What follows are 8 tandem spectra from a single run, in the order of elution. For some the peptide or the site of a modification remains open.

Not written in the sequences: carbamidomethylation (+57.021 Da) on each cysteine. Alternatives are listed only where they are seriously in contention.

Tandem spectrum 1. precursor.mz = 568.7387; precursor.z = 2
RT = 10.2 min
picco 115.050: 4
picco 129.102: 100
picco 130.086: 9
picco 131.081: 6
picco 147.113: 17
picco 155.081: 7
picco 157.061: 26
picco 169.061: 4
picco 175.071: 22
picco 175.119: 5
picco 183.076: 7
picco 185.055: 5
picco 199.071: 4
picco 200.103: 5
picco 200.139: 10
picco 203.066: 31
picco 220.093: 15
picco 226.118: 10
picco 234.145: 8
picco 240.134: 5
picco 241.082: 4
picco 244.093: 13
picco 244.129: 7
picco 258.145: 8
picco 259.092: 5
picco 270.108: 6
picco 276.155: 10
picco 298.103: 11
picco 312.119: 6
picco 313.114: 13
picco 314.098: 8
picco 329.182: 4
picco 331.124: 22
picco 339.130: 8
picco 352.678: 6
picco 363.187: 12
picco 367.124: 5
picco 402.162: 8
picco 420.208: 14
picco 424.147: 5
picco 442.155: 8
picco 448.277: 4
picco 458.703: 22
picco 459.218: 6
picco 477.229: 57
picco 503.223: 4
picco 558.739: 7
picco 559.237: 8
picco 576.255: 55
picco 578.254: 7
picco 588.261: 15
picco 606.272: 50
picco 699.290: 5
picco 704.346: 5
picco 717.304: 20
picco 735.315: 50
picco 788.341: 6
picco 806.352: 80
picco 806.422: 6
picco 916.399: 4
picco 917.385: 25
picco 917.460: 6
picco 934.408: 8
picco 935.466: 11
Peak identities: [(115.050, "int. GG"), (129.102, "y1-H2O"), (130.086, "y1-NH3"), (147.113, "y1"), (175.071, "a2"), (185.055, "b2-H2O"), (200.103, "int. QA"), (203.066, "b2"), (241.082, "int. EE-H2O"), (244.093, "int. DQ"), (258.145, "y2-H2O"), (259.092, "int. EE"), (276.155, "y2"), (313.114, "b3-H2O"), (314.098, "b3-NH3"), (331.124, "b3"), (363.187, "y3"), (402.162, "b4"), (420.208, "y4"), (458.703, "y9-H2O++"), (459.218, "y5-H2O"), (477.229, "y5"), (588.261, "y6-H2O"), (606.272, "y6"), (717.304, "y7-H2O"), (735.315, "y7"), (788.341, "y8-H2O"), (806.352, "y8"), (916.399, "y9-H2O"), (917.385, "y9-NH3"), (934.408, "y9")]
Top candidate: SDQAEEGGSEK [secure]
Precursor mass error: -0.1 ppm
Intensity explained: 69%
Taxon: Homo sapiens
Order not shown by the fragments: S1-D2
Another precursor seems to contribute: AKEDDKTLSK, 2+, precursor 567.80. Ions: b2 200.139, y2 234.145, b3 329.182, y4 448.277, b5 559.237, y7 806.422, y8 935.466

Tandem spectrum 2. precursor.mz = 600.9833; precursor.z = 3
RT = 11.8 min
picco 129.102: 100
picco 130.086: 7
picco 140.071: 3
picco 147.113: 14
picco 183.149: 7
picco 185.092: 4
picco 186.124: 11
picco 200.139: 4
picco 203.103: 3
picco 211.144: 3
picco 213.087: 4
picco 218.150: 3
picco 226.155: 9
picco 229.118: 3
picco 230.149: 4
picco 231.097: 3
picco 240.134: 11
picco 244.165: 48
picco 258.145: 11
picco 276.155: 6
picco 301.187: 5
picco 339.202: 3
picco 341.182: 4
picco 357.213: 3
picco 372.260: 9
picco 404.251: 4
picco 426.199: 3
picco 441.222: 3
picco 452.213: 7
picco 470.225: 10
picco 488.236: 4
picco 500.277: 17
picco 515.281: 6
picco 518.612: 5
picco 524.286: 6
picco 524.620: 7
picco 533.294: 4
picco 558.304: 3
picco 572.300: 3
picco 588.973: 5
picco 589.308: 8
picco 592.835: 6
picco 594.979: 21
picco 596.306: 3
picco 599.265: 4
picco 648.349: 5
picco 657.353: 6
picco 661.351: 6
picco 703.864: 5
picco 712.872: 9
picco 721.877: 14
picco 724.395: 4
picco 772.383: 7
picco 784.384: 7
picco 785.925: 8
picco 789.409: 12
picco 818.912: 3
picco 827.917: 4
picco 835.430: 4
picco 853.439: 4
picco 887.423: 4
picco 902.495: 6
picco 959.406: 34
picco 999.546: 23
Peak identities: [(129.102, "y1-H2O"), (130.086, "y1-NH3"), (147.113, "y1"), (183.149, "int. PL-CO"), (186.124, "int. GK"), (203.103, "a2"), (211.144, "int. PL"), (213.087, "b2-H2O"), (226.155, "int. KP"), (230.149, "int. TK"), (231.097, "b2"), (258.145, "y2-H2O"), (276.155, "y2"), (339.202, "int. PLQ"), (341.182, "b3-H2O"), (404.251, "y3"), (441.222, "b8-H2O++"), (470.225, "b4-H2O"), (488.236, "b4"), (500.277, "y8++"), (515.281, "y4-H2O"), (524.286, "y13+++"), (524.620, "y13+++ iso1"), (533.294, "y4"), (592.835, "y10++"), (594.979, "parent-H2O+++"), (596.306, "int. PLQQE"), (599.265, "b5-H2O"), (648.349, "y11-H2O++"), (657.353, "y11++"), (661.351, "y5"), (712.872, "y12-H2O++"), (721.877, "y12++"), (724.395, "int. PLQQEK"), (772.383, "y6-NH3"), (784.384, "b7-H2O"), (785.925, "y13++"), (789.409, "y6"), (818.912, "b14-H2O++"), (827.917, "b14++"), (902.495, "y7"), (999.546, "y8")]
Top candidate: ETKEEGKPLQQEKEK [secure]
Precursor mass error: +0.9 ppm
Intensity explained: 69%
Taxon: Homo sapiens
Order not shown by the fragments: E1-T2, G6-K7

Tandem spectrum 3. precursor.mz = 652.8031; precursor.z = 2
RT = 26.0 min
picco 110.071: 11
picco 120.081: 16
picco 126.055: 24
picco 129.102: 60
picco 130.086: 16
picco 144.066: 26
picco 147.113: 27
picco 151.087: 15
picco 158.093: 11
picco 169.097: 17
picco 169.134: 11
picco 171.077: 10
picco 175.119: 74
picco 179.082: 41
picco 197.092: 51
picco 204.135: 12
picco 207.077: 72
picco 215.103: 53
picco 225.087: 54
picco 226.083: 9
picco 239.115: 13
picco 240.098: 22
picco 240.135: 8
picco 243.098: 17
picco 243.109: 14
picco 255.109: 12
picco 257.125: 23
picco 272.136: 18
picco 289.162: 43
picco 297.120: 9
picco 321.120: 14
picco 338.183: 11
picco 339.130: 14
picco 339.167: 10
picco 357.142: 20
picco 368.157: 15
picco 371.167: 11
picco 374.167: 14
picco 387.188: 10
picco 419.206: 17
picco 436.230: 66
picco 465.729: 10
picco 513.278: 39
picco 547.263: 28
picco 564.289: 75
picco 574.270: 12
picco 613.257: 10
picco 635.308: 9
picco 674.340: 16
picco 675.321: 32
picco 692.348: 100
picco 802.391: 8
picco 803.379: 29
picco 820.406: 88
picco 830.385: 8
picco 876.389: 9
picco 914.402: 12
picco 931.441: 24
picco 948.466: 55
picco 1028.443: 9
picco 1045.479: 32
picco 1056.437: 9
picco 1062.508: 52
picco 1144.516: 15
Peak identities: [(120.081, "Imm-F"), (144.066, "a1"), (158.093, "y1-NH3"), (175.119, "y1"), (215.103, "a2"), (225.087, "b2-H2O"), (243.098, "b2"), (243.109, "int. NQ"), (257.125, "int. QQ"), (272.136, "y2-NH3"), (289.162, "y2"), (339.130, "b3-H2O"), (357.142, "b3"), (371.167, "int. NQQ"), (419.206, "y3-NH3"), (436.230, "y3"), (547.263, "y4-NH3"), (564.289, "y4"), (613.257, "b5"), (675.321, "y5-NH3"), (692.348, "y5"), (803.379, "y6-NH3"), (820.406, "y6"), (931.441, "y7-NH3"), (948.466, "y7"), (1045.479, "y8-NH3"), (1062.508, "y8")]
Top candidate: [Acetyl]-EANQQQQFNR [secure]
Precursor mass error: +0.9 ppm
Intensity explained: 60%
Taxon: Homo sapiens
Order not shown by the fragments: E1-A2

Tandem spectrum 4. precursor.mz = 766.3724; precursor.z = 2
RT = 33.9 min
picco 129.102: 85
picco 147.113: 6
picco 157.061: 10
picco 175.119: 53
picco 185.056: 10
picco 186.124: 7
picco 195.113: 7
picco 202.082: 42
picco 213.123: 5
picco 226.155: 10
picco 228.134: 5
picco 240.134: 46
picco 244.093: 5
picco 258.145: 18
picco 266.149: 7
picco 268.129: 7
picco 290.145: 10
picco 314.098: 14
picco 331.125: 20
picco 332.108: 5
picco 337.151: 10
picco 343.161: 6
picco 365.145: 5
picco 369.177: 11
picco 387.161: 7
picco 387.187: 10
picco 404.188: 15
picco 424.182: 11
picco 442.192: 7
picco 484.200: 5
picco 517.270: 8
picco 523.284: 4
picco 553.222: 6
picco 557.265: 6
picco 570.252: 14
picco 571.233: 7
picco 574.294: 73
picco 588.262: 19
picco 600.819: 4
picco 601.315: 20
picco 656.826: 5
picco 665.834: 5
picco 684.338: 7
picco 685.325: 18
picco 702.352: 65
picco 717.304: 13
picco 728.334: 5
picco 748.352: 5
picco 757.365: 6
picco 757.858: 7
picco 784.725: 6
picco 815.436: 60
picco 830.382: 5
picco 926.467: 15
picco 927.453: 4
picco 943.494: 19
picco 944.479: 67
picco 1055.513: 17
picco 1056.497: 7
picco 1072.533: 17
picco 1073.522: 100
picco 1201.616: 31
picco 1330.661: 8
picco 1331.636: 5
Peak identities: [(175.119, "y1"), (185.056, "b2-NH3"), (202.082, "b2"), (228.134, "int. LN"), (240.134, "int. EK-H2O"), (244.093, "int. NE"), (258.145, "int. EK"), (290.145, "y2"), (314.098, "b3-NH3"), (331.125, "b3"), (343.161, "int. LND"), (369.177, "int. EKE-H2O"), (387.161, "y3-NH3"), (387.187, "int. EKE"), (404.188, "y3"), (442.192, "b4-NH3"), (517.270, "y4"), (557.265, "y5-NH3"), (570.252, "b5-H2O"), (571.233, "b5-NH3"), (574.294, "y5"), (588.262, "b5"), (601.315, "y10++"), (656.826, "y11-H2O++"), (665.834, "y11++"), (684.338, "y6-H2O"), (685.325, "y6-NH3"), (702.352, "y6"), (717.304, "b6"), (757.365, "parent-H2O++"), (757.858, "parent-NH3++"), (815.436, "y7"), (830.382, "b7"), (926.467, "y8-H2O"), (927.453, "y8-NH3"), (944.479, "y8"), (1055.513, "y9-H2O"), (1056.497, "y9-NH3"), (1073.522, "y9"), (1201.616, "y10"), (1330.661, "y11")]
Top candidate: SNEKEQ[Deamidated]LQGLNDR [secure]
Precursor mass error: +1.8 ppm
Intensity explained: 77%
Taxon: Homo sapiens
Order not shown by the fragments: S1-N2

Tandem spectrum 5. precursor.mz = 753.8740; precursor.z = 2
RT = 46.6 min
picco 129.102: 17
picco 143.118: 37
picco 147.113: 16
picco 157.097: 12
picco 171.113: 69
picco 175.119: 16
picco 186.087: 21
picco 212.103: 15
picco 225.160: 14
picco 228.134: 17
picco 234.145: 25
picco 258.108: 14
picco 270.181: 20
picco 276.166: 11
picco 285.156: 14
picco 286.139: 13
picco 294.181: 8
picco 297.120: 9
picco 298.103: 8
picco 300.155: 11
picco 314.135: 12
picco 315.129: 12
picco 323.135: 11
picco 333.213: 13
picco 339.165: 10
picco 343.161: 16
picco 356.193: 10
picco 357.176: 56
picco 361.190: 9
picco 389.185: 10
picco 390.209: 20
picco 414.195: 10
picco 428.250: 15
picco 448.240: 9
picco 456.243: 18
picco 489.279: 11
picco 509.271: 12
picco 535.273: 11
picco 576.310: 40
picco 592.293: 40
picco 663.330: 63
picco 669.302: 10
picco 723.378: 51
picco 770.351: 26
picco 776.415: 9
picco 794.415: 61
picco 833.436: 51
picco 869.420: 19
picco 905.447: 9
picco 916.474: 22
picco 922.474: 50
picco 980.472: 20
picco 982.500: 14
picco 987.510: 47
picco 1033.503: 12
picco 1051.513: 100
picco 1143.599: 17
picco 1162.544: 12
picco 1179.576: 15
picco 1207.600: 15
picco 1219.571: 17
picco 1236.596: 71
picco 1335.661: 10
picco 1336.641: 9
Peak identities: [(129.102, "int. VG-CO"), (143.118, "a2"), (157.097, "int. VG"), (171.113, "b2"), (175.119, "y1"), (186.087, "int. GQ"), (228.134, "int. AVG"), (258.108, "int. QE"), (270.181, "b3"), (276.166, "y2"), (285.156, "int. VGQ"), (297.120, "int. GQE-H2O"), (315.129, "int. GQE"), (356.193, "int. AVGQ"), (390.209, "y3"), (414.195, "int. VGQE"), (489.279, "y4"), (576.310, "y5"), (723.378, "y6"), (794.415, "y7"), (905.447, "y8-NH3"), (922.474, "y8"), (1033.503, "y9-H2O"), (1051.513, "y9"), (1162.544, "y10-NH3"), (1179.576, "y10"), (1219.571, "y11-NH3"), (1236.596, "y11"), (1335.661, "y12")]
Top candidate: VAVGQEQAFSVNTR with an M+1 precursor [probable]
Intensity explained: 53%
Taxon: Homo sapiens
Order not shown by the fragments: V1-A2

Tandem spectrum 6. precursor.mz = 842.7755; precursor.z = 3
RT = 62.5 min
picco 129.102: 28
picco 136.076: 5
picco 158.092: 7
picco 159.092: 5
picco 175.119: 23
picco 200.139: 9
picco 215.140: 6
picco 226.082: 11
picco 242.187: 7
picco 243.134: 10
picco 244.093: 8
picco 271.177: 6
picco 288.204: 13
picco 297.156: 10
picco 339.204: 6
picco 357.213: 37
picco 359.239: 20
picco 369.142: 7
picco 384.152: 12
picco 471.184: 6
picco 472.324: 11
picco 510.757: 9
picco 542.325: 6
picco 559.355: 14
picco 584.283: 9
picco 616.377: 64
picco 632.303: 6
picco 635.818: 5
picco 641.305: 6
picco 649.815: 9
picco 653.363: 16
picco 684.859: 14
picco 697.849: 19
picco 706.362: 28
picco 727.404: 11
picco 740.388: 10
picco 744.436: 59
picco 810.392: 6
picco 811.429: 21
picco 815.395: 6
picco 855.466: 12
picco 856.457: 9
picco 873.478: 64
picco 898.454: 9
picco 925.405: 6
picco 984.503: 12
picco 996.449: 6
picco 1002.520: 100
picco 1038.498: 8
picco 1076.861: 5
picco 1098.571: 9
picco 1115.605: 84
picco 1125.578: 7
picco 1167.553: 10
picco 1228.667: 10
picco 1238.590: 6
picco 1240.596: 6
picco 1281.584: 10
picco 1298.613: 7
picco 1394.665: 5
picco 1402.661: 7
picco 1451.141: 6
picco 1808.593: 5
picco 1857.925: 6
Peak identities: [(158.092, "y1-NH3"), (175.119, "y1"), (215.140, "int. LE-CO"), (226.082, "int. EN-H2O"), (242.187, "b2"), (243.134, "int. LE"), (244.093, "int. EN"), (271.177, "y2-NH3"), (288.204, "y2"), (297.156, "int. PAQ"), (339.204, "b3-H2O"), (357.213, "b3"), (359.239, "y3"), (472.324, "y4"), (542.325, "y5-NH3"), (559.355, "y5"), (584.283, "b11-NH3++"), (616.377, "y6"), (641.305, "b12-NH3++"), (649.815, "b12++"), (653.363, "b6"), (697.849, "b13-NH3++"), (706.362, "b13++"), (727.404, "y7-NH3"), (740.388, "b7"), (744.436, "y7"), (811.429, "b8"), (855.466, "y8-H2O"), (856.457, "y8-NH3"), (873.478, "y8"), (898.454, "b9"), (1002.520, "y9"), (1098.571, "y10-NH3"), (1115.605, "y10"), (1167.553, "b11-NH3")]
Top candidate: KLDPAQSASR[Deamidated]ENLLEEQGSIALR [favoured] / KLDPAQSASREN[Deamidated]LLEEQGSIALR [outside chance]
The fragments leave the site open.
Taxon: Homo sapiens

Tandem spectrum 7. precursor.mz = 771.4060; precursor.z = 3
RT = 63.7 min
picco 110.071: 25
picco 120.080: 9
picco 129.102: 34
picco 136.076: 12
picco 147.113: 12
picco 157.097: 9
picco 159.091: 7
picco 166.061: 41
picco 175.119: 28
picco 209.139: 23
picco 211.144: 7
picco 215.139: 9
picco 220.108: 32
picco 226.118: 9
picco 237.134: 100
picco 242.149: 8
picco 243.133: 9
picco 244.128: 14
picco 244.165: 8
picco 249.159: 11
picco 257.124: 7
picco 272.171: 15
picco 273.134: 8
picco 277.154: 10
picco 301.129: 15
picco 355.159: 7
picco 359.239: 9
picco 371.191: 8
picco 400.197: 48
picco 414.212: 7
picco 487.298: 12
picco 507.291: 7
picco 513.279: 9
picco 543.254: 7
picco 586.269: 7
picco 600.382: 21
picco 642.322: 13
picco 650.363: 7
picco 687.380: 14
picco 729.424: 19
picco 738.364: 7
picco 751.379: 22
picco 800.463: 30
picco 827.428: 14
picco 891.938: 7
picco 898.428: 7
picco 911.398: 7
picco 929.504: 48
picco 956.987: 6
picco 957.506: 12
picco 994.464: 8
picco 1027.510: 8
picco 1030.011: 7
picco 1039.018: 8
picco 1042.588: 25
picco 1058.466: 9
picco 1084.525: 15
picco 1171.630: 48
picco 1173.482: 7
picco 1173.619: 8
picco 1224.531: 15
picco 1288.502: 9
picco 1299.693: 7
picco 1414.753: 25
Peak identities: [(110.071, "Imm-H"), (136.076, "Imm-Y"), (175.119, "y1"), (209.139, "a2"), (215.139, "int. LE-CO"), (237.134, "b2"), (242.149, "int. IQ"), (243.133, "int. LE"), (249.159, "int. YL-CO"), (257.124, "int. QQ"), (273.134, "int. HY-CO"), (277.154, "int. YL"), (301.129, "int. HY"), (359.239, "y3"), (371.191, "int. LEQ"), (400.197, "b3"), (414.212, "int. HYL"), (487.298, "y4"), (513.279, "b4"), (543.254, "int. HYLE"), (600.382, "y5"), (642.322, "b5"), (650.363, "y11++"), (729.424, "y6"), (800.463, "y7"), (929.504, "y8"), (994.464, "b8-H2O"), (1042.588, "y9"), (1171.630, "y10")]
Top candidate: VHYLEQQNKEIEAEIQALR with an M+1 precursor [uncertain] / VHYLEQQN[Deamidated]KEIEAEIQALR [outside chance]
Deamidation and a 13C precursor both add about 1 Da.
Taxon: Homo sapiens

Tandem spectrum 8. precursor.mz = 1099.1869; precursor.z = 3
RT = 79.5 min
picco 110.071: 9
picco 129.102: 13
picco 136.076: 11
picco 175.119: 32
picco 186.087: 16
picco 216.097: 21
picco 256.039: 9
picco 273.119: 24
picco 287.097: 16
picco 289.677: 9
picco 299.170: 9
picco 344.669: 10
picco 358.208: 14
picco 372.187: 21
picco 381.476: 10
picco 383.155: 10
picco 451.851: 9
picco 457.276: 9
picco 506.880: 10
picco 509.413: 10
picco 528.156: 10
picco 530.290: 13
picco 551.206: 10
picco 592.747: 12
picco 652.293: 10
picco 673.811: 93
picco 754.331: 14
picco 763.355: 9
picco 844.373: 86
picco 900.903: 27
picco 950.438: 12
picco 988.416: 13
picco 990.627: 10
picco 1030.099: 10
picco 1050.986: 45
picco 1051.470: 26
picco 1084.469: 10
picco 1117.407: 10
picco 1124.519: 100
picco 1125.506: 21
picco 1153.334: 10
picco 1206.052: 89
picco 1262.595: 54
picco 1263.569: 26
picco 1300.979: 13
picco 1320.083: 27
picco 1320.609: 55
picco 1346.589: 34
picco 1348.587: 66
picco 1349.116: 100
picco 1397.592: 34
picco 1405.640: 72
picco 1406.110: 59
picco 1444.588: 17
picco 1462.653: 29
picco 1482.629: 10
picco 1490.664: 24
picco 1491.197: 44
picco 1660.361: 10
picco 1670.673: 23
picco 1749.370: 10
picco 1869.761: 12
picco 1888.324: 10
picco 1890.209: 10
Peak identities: [(136.076, "Imm-Y"), (175.119, "y1"), (186.087, "int. QG"), (216.097, "int. SQ"), (273.119, "int. SQG"), (287.097, "int. NGD"), (299.170, "int. QGL"), (372.187, "b4"), (673.811, "y10++"), (754.331, "b8-NH3"), (844.373, "y13++"), (900.903, "y14++"), (950.438, "y15++"), (1050.986, "y17++"), (1124.519, "y18++"), (1206.052, "y19++"), (1262.595, "y20++"), (1405.640, "y23++")]
Top candidate: VSQGLNGDLYFSNVLPEDTREDYICYAR with an M+1 precursor [favoured] / VSQGLN[Deamidated]GDLYFSNVLPEDTREDYICYAR [outside chance]
Deamidation and a 13C precursor both add about 1 Da.
Taxon: Homo sapiens

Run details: Source organism: Homo sapiens. Sample details: clinical group: histologically normal; time: adult; material: spinal cord; extract: SDS-PAGE gel protein fractionation; method: gel fractionation, LTQ Orbitrap Elite; fraction: 06. Peptides were produced with trypsin as the protease. Fragmentation used: HCD.